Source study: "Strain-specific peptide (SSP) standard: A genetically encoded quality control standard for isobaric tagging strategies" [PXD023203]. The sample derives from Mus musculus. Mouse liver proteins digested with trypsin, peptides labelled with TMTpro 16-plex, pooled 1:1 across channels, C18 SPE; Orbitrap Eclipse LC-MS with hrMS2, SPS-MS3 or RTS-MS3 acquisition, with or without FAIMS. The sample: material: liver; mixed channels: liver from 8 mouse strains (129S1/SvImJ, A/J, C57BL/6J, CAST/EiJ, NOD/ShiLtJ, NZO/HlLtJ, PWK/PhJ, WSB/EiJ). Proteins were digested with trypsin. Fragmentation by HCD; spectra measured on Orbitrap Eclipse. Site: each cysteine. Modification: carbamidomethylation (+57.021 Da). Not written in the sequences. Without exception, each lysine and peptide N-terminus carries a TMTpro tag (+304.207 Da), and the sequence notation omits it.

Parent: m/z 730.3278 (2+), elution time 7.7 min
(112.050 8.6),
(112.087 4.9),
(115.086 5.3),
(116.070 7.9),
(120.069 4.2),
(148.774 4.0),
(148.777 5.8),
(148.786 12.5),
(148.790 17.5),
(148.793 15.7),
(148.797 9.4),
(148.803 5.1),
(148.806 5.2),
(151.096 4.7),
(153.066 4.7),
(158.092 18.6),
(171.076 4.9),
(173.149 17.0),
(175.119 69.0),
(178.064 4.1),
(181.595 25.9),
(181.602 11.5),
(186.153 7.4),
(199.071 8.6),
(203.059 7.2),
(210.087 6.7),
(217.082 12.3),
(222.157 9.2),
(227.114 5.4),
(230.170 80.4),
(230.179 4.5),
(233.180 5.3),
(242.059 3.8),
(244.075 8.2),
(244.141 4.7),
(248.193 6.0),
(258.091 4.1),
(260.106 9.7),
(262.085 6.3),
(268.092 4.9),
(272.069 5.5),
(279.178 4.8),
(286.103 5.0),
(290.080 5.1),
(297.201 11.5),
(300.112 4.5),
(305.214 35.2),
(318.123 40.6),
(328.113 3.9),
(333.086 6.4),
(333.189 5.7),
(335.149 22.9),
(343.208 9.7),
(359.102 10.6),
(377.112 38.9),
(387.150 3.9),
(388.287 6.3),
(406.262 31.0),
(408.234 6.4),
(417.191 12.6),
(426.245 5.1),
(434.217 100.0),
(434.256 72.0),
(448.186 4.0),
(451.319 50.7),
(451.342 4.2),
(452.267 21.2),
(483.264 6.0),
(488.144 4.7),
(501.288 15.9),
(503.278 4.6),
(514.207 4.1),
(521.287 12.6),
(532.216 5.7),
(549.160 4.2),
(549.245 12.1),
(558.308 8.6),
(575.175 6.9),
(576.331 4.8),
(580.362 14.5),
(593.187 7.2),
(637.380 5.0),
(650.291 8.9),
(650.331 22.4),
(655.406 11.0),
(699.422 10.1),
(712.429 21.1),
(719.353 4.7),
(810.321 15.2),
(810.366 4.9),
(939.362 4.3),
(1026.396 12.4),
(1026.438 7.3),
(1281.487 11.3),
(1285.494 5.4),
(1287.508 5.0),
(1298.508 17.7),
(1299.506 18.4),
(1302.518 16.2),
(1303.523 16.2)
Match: ESECTDVCR
Reliability: 0.99
Calculated monoisotopic mass: 1458.6404 Da
Backbone bonds with an ion: 8 of 8
Source protein: Solute carrier organic anion transporter family member 1A1 (Slco1a1, Q9QXZ6)
Position in protein: 648-656
Organism: Mus musculus
Neutral mass: 1458.641 Da
Residues whose order the peaks leave open: none
Assigned peaks:
mz,ion
112.087,R-17 immonium
158.092,y1-17
175.119,y1
305.214,whole tag
318.123,y2-17
335.149,y2
359.102,int SEC-18
377.112,int SEC
406.262,a1
417.191,y3-17
434.217,y3
434.256,b1
503.278,b2-18
521.287,b2
532.216,y4-17
549.245,y4
650.291,y5
650.331,b3
810.321,y6
810.366,b4
939.362,y7
1026.396,y8
1026.438,b6